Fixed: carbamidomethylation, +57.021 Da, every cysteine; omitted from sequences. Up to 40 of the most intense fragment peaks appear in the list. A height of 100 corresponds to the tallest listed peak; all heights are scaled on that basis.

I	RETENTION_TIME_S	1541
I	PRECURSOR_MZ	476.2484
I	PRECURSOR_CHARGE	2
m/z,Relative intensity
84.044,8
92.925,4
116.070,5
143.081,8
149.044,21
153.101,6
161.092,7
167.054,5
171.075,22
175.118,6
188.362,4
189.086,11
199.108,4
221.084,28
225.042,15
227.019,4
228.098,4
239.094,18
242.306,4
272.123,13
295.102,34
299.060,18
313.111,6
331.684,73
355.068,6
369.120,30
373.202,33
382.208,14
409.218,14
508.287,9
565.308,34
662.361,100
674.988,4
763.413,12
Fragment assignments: {"y1 +R": 175.118, "y3 +YA": 409.218, "y4 +V": 508.287, "y5 +G": 565.308, "y6 +P": 662.361, "y6++": 331.684, "y7 +T": 763.413, "y7++": 382.208, "b2 +TS": 189.086, "y7-H2O++": 373.202, "b2-H2O": 171.075, "b3-H2O": 272.123, "a2": 161.092, "internal-TP": 199.108}
Proposed peptides:
  TSTPGVYAR | almost certain, 99%
Chemical formula: C41H66N12O14 | Theoretical neutral mass: 950.4821 Da | Precursor error: +0.1 ppm | Explained intensity: 60% | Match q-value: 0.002 | Precursor neutral mass: 950.482 Da | Termini: one end was not made by the enzyme

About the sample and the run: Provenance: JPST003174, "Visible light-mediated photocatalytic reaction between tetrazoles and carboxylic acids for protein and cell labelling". The study develops a visible light-driven photocatalytic conversion of tetrazoles into nitrile imines that react with carboxylic acids in water, used to label carboxylic acid residues in proteins. Purified model proteins (bovine serum albumin, aldolase, chymotrypsinogen, glutathione S-transferase) and a control versus probe-treated sample were analysed by mass spectrometry to identify labelled sites. Proteolysis: trypsin. Fragmentation mode: HCD.